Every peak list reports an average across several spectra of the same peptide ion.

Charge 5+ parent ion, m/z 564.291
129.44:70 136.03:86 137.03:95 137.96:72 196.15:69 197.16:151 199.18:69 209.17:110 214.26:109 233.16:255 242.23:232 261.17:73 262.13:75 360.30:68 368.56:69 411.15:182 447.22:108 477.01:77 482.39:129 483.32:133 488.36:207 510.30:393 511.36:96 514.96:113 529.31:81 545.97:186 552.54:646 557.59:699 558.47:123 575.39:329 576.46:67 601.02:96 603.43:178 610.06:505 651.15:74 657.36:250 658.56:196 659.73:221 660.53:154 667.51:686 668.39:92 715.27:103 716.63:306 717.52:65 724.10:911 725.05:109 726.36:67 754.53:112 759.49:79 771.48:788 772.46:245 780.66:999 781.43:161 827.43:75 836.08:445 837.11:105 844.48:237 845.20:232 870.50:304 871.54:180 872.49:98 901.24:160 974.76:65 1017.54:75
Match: AHSDVFNVFLQILDDGRVTDSQGRK
Posterior probability: 0.99
Chemical formula: C122H193N37O40
Intensity explained: 56%
Bond coverage: 16 of 24
Peak identities: 209.17 [b2]; 360.30 [y3]; 411.15 [b4]; 483.32 [y13+++]; 488.36 [y4]; 510.30 [b5]; 511.36 [b5 M+1]; 552.54 [y10++]; 575.39 [y5]; 576.46 [y5 M+1]; 610.06 [y11++]; 657.36 [b6]; 667.51 [y12++]; 724.10 [y13++]; 771.48 [b7]; 772.46 [b7 M+1]; 780.66 [y14++]; 844.48 [y15++]; 870.50 [b8]; 871.54 [b8 M+1]; 901.24 [y16++]; 974.76 [y17++]; 1017.54 [b9]

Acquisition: This sample is of Zea mays origin. Frag. method: HCD. Fragment tolerance: 0.5 m/z.